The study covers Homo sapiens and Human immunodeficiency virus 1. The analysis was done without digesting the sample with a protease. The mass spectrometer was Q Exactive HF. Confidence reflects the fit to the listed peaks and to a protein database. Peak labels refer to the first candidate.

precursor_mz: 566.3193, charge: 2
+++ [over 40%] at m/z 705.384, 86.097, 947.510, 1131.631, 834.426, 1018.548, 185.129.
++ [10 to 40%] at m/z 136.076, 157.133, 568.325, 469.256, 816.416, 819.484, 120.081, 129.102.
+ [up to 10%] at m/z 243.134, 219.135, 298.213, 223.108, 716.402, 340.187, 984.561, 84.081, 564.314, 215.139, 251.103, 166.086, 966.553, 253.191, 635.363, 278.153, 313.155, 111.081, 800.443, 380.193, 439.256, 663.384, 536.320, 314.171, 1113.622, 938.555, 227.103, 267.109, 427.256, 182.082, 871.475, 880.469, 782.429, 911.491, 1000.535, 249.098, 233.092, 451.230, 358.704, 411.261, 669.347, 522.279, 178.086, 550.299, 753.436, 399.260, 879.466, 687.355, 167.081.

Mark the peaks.
y1 +F at 166.086 | y2 +F at 313.155 | y3 +R at 469.256 | y4 +V at 568.325 | y5 +H at 705.384 | y6 +E at 834.426 | y7 +I at 947.510 | y8 +A at 1018.548 | b2 +LA at 185.129 | b3 +I at 298.213 | b4 +E at 427.256 | b5 +H at 564.314 | b6 +V at 663.384 | b7 +R at 819.484 | b8 +F at 966.553 | y6-H2O at 816.416 | y8-H2O at 1000.535 | a2 at 157.133 | a4 at 399.260 | a5 at 536.320 | a8 at 938.555 | prec at 1131.631 | internal IE-CO at 215.139 | internal IE at 243.134 | internal EH-H2O at 249.098 | internal EH at 267.109 | internal AIE at 314.171 | internal IEH at 380.193 | internal AIEH at 451.230 | internal EHVR at 522.279 | imm(L/I) at 86.097 | imm(F) at 120.081

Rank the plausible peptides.
LAIEHVRFF
Conf.: 0.99
Alternative assignments: nothing close

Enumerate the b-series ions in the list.
b2, b3, b4, b5, b6, b7 and b8.

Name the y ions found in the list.
y1, y2, y3, y4, y5, y6, y7 and y8.

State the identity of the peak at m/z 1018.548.
You are looking at y8 at m/z 1018.548, which corresponds to the last 8 residues (AIEHVRFF), charge 1+.

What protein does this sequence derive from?
SHC SH2 domain-binding protein 1 (SHCBP1, Q8NEM2, Homo sapiens), residues 193 to 201.